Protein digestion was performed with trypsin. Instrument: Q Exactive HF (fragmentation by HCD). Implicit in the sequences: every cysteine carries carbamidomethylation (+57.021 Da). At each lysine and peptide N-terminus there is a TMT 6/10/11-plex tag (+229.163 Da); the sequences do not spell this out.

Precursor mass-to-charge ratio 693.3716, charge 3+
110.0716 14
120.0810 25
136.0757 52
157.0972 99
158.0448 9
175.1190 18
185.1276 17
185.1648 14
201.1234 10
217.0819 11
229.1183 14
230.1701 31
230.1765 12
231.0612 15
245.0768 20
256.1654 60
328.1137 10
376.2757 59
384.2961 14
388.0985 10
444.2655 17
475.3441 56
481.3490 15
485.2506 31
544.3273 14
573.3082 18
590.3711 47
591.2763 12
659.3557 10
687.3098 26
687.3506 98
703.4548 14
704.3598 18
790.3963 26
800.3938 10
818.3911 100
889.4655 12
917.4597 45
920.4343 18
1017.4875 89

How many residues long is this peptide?
It contains 14 residues.

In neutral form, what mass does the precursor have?
It is 2077.093 Da, since (m/z − 1.00728) × 3 gives that value.

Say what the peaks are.
y1 +K	376.2757
y2 +V	475.3441
y3 +D	590.3711
y4 +L	703.4548
b2 +VD	444.2655
b3 +E	573.3082
b4 +N	687.3506
b5 +M	818.3911
b6 +V	917.4597
a4	659.3557
a5	790.3963
a6	889.4655
intact tag	230.1701

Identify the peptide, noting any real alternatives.
- VDENMVIDETLDVK	fairly high, 90%

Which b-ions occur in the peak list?
b2, b3, b4, b5 and b6.